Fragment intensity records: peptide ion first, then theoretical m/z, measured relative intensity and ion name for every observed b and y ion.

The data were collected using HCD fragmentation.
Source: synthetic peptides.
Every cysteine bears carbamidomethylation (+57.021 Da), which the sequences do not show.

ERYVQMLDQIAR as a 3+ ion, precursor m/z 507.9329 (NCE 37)
175.119 <32> [y_1]
246.156 <22> [y_2]
286.151 <13> [b_2]
338.674 <3> [b_5++]
359.240 <23> [y_3]
404.195 <1> [b_6++]
449.214 <16> [b_3]
487.299 <60> [y_4]
548.283 <41> [b_4]
602.326 <100> [y_5]
676.341 <81> [b_5]
715.410 <40> [y_6]
807.382 <36> [b_6]
846.450 <19> [y_7]
920.466 <2> [b_7]
1035.493 <6> [b_8]

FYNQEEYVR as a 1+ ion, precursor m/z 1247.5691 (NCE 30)
175.119 <100> [y_1]
274.187 <15> [y_2]
311.139 <16> [b_2]
425.182 <16> [b_3]
437.251 <64> [y_3]
553.241 <14> [b_4]
566.293 <77> [y_4]
682.283 <16> [b_5]
811.326 <24> [b_6]
823.394 <10> [y_6]
937.437 <15> [y_7]
974.389 <16> [b_7]

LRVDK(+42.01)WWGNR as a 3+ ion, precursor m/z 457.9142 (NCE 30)
175.119 <9> [y_1]
266.635 <4> [y_4++]
270.192 <5> [b_2]
289.162 <4> [y_2]
327.700 <6> [b_5++]
346.183 <100> [y_3]
420.740 <9> [b_6++]
484.288 <30> [b_4]
532.263 <98> [y_4]
629.826 <1> [y_9++]
654.393 <69> [b_5]
718.342 <18> [y_5]
840.473 <35> [b_6]

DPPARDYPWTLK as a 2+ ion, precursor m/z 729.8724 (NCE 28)
147.113 <2> [y_1]
260.197 <2> [y_2]
361.245 <1> [y_3]
537.278 <1> [b_5]
623.833 <1> [y_10++]
672.359 <100> [y_11++]
807.440 <1> [y_6]

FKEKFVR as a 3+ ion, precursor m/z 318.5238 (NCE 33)
175.119 <99> [y_1]
274.187 <77> [y_2]
276.171 <6> [b_2]
403.748 <12> [y_6++]
405.213 <16> [b_3]
421.256 <100> [y_3]
549.351 <73> [y_4]
678.393 <74> [y_5]

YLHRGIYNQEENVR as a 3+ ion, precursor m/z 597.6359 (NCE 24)
175.119 <5> [y_1]
277.155 <15> [b_2]
285.661 <3> [b_4++]
370.714 <15> [b_6++]
387.691 <4> [y_6++]
388.230 <7> [y_3]
414.214 <7> [b_3]
444.712 <7> [y_7++]
452.245 <19> [b_7++]
509.267 <28> [b_8++]
517.273 <23> [y_4]
526.244 <7> [y_8++]
570.315 <1> [b_4]
573.296 <31> [b_9++]
627.336 <1> [b_5]
637.817 <20> [b_10++]
646.315 <36> [y_5]
689.347 <13> [y_11++]
702.339 <4> [b_11++]
740.420 <12> [b_6]
757.877 <100> [y_12++]
759.360 <4> [b_12++]
774.374 <17> [y_6]
808.894 <4> [b_13++]
814.419 <11> [y_13++]
888.417 <16> [y_7]
903.484 <9> [b_7]
1017.526 <7> [b_8]
1051.480 <8> [y_8]

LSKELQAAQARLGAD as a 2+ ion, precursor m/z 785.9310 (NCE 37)
134.045 <2> [y_1]
201.123 <7> [b_2]
205.082 <4> [y_2]
262.103 <2> [y_3]
329.218 <14> [b_3]
375.187 <3> [y_4]
458.261 <57> [b_4]
531.289 <11> [y_5]
571.345 <13> [b_5]
598.841 <3> [b_11++]
602.326 <22> [y_6]
685.873 <11> [y_13++]
699.404 <3> [b_6]
729.389 <7> [y_14++]
730.384 <23> [y_7]
770.441 <2> [b_7]
801.421 <59> [y_8]
841.478 <2> [b_8]
872.458 <100> [y_9]
1000.517 <76> [y_10]
1113.601 <79> [y_11]
1196.675 <2> [b_11]
1242.644 <54> [y_12]
1370.739 <4> [y_13]
1457.771 <2> [y_14]

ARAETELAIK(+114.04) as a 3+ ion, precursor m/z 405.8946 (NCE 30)
187.624 <2> [y_2++]
261.156 <88> [y_1]
265.140 <2> [b_5++]
329.661 <2> [b_6++]
374.240 <32> [y_2]
386.203 <2> [b_7++]
428.225 <10> [b_4]
445.277 <9> [y_3]
529.273 <16> [b_5]
558.361 <2> [y_4]
658.315 <100> [b_6]
771.400 <30> [b_7]
842.437 <17> [b_8]

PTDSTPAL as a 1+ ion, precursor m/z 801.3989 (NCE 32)
199.108 <32> [b_2]
203.139 <7> [y_2]
300.192 <99> [y_3]
314.135 <100> [b_3]
401.167 <37> [b_4]
401.239 <16> [y_4]
502.214 <42> [b_5]
599.267 <5> [b_6]
670.304 <6> [b_7]